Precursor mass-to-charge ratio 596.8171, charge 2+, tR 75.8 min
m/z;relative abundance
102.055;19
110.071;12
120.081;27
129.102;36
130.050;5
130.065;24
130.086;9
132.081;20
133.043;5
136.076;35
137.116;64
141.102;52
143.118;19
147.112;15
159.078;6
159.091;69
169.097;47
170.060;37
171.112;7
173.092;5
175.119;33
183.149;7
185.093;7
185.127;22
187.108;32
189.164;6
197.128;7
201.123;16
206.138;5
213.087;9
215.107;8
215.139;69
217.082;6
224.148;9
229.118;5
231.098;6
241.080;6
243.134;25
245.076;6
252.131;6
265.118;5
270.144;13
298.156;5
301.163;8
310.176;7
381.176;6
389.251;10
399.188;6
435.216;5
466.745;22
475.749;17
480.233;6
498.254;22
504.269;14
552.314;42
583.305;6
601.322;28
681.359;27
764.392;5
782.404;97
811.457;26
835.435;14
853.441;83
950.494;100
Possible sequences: {"LEPATEYTLR": "99%"}
Mods: none
Theoretical neutral mass: 1191.6136 Da
Protein's organism: Homo sapiens
Order not shown by the fragments: L1-E2, T8-L9
Fragment annotation: [(102.055, "immonium E"), (136.076, "immonium Y"), (141.102, "int PA-CO"), (169.097, "int PA"), (173.092, "int AT"), (175.119, "y1"), (213.087, "int TE-H2O"), (215.139, "a2"), (231.098, "int TE"), (243.134, "b2"), (265.118, "int YT"), (270.144, "int PAT"), (389.251, "y3"), (399.188, "int EPAT"), (466.745, "y8-H2O 2+"), (475.749, "y8 2+"), (552.314, "y4"), (681.359, "y5"), (764.392, "y6-H2O"), (782.404, "y6"), (835.435, "y7-H2O"), (853.441, "y7"), (950.494, "y8")]

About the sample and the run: Source species: Homo sapiens. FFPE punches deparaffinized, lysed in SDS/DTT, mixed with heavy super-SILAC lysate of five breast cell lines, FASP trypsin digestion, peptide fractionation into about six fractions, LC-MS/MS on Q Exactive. Sample details: material: breast tumour tissue (FFPE) spiked with super-SILAC mix. Fragmentation type: HCD.